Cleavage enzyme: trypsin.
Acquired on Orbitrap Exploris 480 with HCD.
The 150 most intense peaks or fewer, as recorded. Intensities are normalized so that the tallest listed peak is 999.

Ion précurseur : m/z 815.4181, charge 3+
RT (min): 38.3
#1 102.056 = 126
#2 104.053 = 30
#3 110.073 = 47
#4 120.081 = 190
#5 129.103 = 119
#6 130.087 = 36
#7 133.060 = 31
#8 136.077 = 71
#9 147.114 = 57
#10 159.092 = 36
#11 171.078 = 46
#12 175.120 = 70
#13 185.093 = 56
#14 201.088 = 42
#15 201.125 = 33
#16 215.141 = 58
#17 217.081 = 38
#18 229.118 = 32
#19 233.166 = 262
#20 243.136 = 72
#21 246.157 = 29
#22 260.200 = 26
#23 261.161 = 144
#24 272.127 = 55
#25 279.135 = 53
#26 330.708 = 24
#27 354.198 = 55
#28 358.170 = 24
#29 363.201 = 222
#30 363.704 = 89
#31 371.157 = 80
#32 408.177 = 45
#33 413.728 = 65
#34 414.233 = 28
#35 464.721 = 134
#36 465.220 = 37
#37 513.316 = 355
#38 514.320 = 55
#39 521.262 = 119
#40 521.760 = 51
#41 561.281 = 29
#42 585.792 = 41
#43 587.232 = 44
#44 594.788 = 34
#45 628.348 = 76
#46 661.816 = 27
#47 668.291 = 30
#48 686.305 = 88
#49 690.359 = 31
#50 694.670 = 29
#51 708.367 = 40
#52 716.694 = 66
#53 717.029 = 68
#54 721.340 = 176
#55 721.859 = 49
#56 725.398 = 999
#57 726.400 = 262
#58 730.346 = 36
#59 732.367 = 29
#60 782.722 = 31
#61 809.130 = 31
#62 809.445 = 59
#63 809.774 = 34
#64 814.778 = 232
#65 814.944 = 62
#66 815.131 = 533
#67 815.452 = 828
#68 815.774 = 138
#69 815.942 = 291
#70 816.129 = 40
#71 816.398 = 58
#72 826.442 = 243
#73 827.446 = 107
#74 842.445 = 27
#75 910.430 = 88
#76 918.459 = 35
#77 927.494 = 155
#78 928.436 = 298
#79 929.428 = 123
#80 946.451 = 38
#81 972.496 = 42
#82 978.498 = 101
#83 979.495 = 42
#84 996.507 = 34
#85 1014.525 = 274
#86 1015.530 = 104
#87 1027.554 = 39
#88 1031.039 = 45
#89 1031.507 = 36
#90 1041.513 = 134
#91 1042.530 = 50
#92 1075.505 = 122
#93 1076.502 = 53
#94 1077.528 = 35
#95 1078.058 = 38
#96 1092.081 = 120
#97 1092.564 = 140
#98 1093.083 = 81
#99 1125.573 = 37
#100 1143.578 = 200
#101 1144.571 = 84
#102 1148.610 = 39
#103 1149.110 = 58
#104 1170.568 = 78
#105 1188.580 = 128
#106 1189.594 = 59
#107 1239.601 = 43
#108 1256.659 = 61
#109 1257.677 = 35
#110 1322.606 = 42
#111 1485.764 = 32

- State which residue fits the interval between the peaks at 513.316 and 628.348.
  The peaks are 115.032 apart, matching aspartate (D) with residue mass 115.027.

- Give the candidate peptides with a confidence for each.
  FLPTGDSEVELLESTTPDGPIAR
Probability correct: 99%
Other possibilities: none

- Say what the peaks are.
  imm E (102.056), imm F (120.081), y1 (175.120), int. EV-CO (201.125), int. EL-CO (215.141), int. SE (217.081), int. EV (229.118), a2 (233.166), int. EL (243.136), y2 (246.157), b2 (261.161), y7-H2O++ (354.198), y7++ (363.201), y7++ iso1 (363.704), int. PTGD (371.157), y8++ (413.728), y8++ iso1 (414.233), y5 (513.316), y5 iso1 (514.320), int. PTGDSE (587.232), y6 (628.348), y7-NH3 (708.367), y7 (725.398), y7 iso1 (726.400), y8 (826.442), y8 iso1 (827.446), a9 (918.459), y9 (927.494), b9-H2O (928.436), b9 (946.451), y10-H2O (996.507), y10 (1014.525), y10 iso1 (1015.530), b10 (1075.505), b10 iso1 (1076.502), y11-H2O (1125.573), y11 (1143.578), b11-H2O (1170.568), b11 (1188.580), b11 iso1 (1189.594), y12-NH3 (1239.601), y12 (1256.659)

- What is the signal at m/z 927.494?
  What appears at m/z 927.494 is y9, namely the last 9 residues (TTPDGPIAR), charge 1+.

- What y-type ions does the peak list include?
  y1, y2, y5, y6, y7, y8, y9, y10, y11 and y12.

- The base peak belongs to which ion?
  For m/z 725.398, the assignment is y7: the last 7 residues (PDGPIAR), charge 1+.

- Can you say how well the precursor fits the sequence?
  Since the calculated m/z is 815.4112, the error works out to +8.4 ppm.